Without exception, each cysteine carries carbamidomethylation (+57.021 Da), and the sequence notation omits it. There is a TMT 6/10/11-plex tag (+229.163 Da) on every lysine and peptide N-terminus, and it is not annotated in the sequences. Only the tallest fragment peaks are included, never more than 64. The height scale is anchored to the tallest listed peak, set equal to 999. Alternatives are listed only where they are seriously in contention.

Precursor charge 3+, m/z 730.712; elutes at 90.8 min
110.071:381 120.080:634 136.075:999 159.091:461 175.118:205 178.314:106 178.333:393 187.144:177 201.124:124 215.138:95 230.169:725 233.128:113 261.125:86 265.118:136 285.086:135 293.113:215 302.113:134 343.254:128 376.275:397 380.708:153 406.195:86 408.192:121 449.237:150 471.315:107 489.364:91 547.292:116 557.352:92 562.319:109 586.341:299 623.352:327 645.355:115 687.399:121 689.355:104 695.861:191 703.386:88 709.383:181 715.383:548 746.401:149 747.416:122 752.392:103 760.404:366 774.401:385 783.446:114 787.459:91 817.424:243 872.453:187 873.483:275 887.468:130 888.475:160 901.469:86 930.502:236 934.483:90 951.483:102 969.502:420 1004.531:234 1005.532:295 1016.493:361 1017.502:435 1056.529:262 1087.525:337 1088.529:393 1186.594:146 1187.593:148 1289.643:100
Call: LQDEWDAVMLHSFTLR (confidence 99%)
Calculated monoisotopic mass: 2189.1142 Da
Backbone bonds with an ion: 12 of 15
Protein match: Pre-mRNA-processing factor 19 (PRPF19, Q9UMS4)
Protein positions: 78-93
Protein's organism: Homo sapiens
Neutral mass: 2189.114 Da
Order taken from the database: S12-L15
Ion assignments:
230.169 whole tag
120.080 immonium F
715.383 b4
159.091 immonium W
1017.502 b6 isotope
1088.529 b7 isotope
110.071 immonium H
760.404 y6
1016.493 b6
1087.525 b7
623.352 y5
586.341 b3
1005.532 y8 isotope
873.483 y7
1004.531 y8
175.118 y1
380.708 y6++
449.237 SFTL internal
1187.593 b8 isotope
1186.594 b8
343.254 b1
471.315 b2
1289.643 y11
901.469 b5

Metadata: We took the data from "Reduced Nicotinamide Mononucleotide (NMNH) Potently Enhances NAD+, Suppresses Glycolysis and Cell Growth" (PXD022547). This one is from Homo sapiens. Sample details: material: cultured cells. enzyme=trypsin. Fragment spectra were generated by HCD and measured on Orbitrap Fusion Lumos.